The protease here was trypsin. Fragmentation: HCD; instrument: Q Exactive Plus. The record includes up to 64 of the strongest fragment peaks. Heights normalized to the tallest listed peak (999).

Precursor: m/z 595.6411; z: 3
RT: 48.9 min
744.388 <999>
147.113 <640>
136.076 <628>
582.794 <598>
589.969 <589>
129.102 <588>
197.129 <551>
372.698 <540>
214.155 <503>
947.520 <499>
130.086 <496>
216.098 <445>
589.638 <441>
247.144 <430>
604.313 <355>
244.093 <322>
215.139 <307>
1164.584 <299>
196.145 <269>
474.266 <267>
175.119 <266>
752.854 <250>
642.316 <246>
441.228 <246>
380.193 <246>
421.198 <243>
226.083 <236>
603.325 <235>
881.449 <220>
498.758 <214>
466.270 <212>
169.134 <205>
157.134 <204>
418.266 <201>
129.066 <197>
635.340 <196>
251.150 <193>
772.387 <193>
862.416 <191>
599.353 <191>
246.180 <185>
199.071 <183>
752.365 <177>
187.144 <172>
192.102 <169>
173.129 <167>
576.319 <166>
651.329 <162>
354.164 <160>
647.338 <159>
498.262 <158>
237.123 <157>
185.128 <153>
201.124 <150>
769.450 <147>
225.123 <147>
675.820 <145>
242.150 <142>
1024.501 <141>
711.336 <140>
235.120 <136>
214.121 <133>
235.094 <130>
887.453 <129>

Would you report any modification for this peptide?
No, nothing to report.

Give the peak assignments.
129.102	y1-H2O
130.086	y1-NH3
147.113	y1
201.124	y4-NH3(2+)
214.155	a2
225.123	b2-NH3
235.120	int(HP)
242.150	b2
246.180	y2
251.150	int(IH)
354.164	b3-NH3
372.698	y7(2+)
380.193	int(EIH)
418.266	y4
421.198	int(HPW)
441.228	y8(2+)
466.270	b4-H2O
582.794	y10(2+)
589.638	parent-H2O(3+)
589.969	parent-NH3(3+)
603.325	b5-H2O
604.313	b5-NH3
642.316	y11-H2O(2+)
647.338	y6
651.329	y11(2+)
675.820	b11-NH3(2+)
711.336	b12-NH3(2+)
744.388	y7
772.387	y13(2+)
881.449	y8
1024.501	b8-NH3
1164.584	y10

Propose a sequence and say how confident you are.
QIEIHPWHPNDATVK
Probability: 99%
Competing matches: -

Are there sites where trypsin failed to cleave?
The peptide contains none.

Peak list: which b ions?
b2.

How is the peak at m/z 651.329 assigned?
The annotation at m/z 651.329 is y11(2+), which stands for the last 11 residues (HPWHPNDATVK), charge 2+.